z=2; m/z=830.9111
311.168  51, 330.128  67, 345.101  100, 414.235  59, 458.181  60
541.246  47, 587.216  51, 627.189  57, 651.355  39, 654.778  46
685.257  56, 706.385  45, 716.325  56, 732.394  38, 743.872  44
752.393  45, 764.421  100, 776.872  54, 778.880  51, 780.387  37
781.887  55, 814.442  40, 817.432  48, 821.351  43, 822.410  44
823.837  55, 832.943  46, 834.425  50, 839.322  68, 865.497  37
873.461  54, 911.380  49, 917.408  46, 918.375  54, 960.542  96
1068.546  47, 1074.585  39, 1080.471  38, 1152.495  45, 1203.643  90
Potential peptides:
#1 [+57.0215]-DGDLENPVLYNGAVK (confidence 40%)
Peak assignments: internal NPV = 311.17 | b3 = 345.10 | b4 = 458.18 | b5 = 587.22 | y7 = 764.42 | y9 = 960.54 | y10 = 1074.59 | y11 = 1203.64

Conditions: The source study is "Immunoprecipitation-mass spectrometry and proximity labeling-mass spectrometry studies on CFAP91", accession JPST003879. Organism(s): Mus musculus. Proteolysis: trypsin.